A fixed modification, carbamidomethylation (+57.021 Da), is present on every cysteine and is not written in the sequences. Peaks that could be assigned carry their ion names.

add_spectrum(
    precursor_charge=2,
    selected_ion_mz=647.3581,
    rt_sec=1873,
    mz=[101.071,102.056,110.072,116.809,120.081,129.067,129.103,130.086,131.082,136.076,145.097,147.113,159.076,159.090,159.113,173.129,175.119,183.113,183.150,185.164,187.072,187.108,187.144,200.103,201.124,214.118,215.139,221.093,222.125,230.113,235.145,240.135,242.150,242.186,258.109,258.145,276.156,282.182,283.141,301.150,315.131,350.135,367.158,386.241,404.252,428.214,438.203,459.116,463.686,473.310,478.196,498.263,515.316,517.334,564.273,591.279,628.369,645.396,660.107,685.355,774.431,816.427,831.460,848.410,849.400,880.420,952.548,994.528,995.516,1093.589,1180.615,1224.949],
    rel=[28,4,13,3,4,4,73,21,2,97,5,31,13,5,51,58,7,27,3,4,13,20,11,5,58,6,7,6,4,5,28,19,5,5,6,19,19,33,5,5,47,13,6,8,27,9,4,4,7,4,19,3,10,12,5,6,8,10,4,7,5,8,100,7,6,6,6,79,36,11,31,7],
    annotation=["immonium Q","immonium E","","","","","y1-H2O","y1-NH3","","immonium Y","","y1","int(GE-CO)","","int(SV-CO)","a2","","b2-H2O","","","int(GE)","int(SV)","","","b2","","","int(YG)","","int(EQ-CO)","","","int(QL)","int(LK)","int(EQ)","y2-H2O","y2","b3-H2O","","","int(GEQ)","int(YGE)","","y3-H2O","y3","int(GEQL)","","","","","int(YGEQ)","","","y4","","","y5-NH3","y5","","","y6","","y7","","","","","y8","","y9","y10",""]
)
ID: ISVYGEQLKEK [high]
Chemical formula: C58H96N14O19; Monoisotopic mass: 1292.6976 Da; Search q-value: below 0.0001; Neutral mass: 1292.702 Da; Residues the ladder does not order: none

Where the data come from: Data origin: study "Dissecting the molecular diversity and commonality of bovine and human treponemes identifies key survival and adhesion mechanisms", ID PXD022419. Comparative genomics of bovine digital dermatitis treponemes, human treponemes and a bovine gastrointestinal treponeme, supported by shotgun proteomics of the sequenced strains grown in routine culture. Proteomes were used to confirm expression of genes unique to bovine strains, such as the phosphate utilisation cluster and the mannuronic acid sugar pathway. Sample details: material: cell pellet. Enzymatic digestion was performed using trypsin. What were the spectra measured on? Q Exactive.